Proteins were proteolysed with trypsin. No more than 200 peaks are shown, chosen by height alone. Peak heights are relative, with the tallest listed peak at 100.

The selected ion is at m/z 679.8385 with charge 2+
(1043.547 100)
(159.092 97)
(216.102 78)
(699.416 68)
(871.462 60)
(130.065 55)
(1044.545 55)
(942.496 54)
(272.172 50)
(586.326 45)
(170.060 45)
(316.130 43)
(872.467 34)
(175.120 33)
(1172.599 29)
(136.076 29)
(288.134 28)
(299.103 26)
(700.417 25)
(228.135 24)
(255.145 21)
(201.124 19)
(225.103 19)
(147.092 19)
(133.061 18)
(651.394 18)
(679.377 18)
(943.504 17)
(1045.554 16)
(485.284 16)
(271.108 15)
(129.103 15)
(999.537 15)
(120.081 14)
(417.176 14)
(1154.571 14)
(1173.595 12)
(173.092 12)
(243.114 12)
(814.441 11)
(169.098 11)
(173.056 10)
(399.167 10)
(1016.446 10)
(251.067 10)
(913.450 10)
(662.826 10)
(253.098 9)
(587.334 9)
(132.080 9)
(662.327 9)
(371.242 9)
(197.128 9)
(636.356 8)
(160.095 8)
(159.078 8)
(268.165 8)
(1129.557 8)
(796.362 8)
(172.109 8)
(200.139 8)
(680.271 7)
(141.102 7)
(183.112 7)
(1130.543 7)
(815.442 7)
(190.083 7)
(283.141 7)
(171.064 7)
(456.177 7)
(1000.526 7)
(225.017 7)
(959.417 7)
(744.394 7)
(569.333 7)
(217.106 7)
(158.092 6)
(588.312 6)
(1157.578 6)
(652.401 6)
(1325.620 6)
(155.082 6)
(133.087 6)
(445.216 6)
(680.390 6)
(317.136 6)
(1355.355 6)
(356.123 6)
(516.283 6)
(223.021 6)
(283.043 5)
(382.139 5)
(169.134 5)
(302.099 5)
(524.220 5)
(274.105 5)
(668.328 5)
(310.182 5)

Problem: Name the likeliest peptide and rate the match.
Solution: WETAGDITNVPR (prob. 0.99)

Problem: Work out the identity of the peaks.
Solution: 175.120 = y1 | 272.172 = y2 | 371.242 = y3 | 485.284 = y4 | 586.326 = y5 | 699.416 = y6 | 814.441 = y7 | 871.462 = y8 | 942.496 = y9 | 1043.547 = y10 | 1172.599 = y11 | 316.130 = b2 | 417.176 = b3 | 158.092 = y1-NH3 | 255.145 = y2-NH3 | 1154.571 = y11-H2O | 399.167 = b3-H2O | 288.134 = a2 | 155.082 = int TA-H2O | 169.134 = int VP-CO | 173.056 = int GD | 173.092 = int TA | 197.128 = int VP | 159.092 = imm W | 160.095 = imm W 13C | 317.136 = b2 13C | 587.334 = y5 13C | 700.417 = y6 13C | 815.442 = y7 13C | 872.467 = y8 13C | 943.504 = y9 13C | 1044.545 = y10 13C | 1045.554 = y10 13C2 | 1173.595 = y11 13C

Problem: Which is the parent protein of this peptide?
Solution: SusC/RagA family TonB-linked outer membrane protein (GCM10007049_12200, A0A918PT58, Echinicola pacifica), residues 951 to 962.

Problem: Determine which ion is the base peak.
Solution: That's y10 at m/z 1043.547, in other words the last 10 residues (TAGDITNVPR), charge 1+.

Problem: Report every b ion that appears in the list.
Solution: b2 and b3.

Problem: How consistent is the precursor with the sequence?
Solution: The m/z calculates to 679.8386, so the error is -0.1 ppm.